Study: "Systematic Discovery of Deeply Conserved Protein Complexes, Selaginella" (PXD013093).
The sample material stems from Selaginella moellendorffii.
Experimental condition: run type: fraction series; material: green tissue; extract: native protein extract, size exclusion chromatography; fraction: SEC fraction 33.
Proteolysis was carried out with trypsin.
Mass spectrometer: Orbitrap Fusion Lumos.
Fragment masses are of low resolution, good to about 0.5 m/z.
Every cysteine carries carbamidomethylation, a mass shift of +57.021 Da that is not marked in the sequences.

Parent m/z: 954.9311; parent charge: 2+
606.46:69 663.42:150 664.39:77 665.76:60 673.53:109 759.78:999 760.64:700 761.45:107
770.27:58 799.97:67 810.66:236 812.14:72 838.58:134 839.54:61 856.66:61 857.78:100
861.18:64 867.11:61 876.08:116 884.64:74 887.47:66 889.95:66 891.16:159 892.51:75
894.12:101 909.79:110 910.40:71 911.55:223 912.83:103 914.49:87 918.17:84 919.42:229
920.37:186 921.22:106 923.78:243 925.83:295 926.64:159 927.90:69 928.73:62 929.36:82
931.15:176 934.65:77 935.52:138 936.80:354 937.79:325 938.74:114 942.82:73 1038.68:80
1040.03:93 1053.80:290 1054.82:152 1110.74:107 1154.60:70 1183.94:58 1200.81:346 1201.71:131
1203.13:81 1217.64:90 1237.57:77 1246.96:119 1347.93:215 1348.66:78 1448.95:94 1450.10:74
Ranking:
1. ASSQSTFFQDFGNAM(ox)VR | 99%
PTMs: oxidation on M15; Elemental formula: C82H121N23O28S; Error: +0.2 ppm; Share of listed intensity explained: 37%; Backbone bonds with an ion: 9 of 16; Residues the ladder does not order: A1-S2, S3-S5, N13-R17
Labelled peaks:
606.46:69(y5) 663.42:150(?) 664.39:77(?) 665.76:60(?) 673.53:109(?) 759.78:999(y13-H2O²⁺) 760.64:700(?) 761.45:107(?)
770.27:58(?) 799.97:67(?) 810.66:236(y7) 812.14:72(?) 838.58:134(b8-H2O) 839.54:61(?) 856.66:61(b8) 857.78:100(?)
861.18:64(?) 867.11:61(?) 876.08:116(y15²⁺) 884.64:74(?) 887.47:66(?) 889.95:66(?) 891.16:159(?) 892.51:75(?)
894.12:101(?) 909.79:110(?) 910.40:71(?) 911.55:223(?) 912.83:103(?) 914.49:87(?) 918.17:84(?) 919.42:229(?)
920.37:186(?) 921.22:106(?) 923.78:243(?) 925.83:295(y8) 926.64:159(y8 iso1) 927.90:69(?) 928.73:62(?) 929.36:82(?)
931.15:176(?) 934.65:77(?) 935.52:138(?) 936.80:354(?) 937.79:325(?) 938.74:114(?) 942.82:73(?) 1038.68:80(?)
1040.03:93(?) 1053.80:290(y9) 1054.82:152(y9 iso1) 1110.74:107(?) 1154.60:70(?) 1183.94:58(?) 1200.81:346(y10) 1201.71:131(y10 iso1)
1203.13:81(?) 1217.64:90(?) 1237.57:77(?) 1246.96:119(b11) 1347.93:215(y11) 1348.66:78(?) 1448.95:94(y12) 1450.10:74(y12 iso1)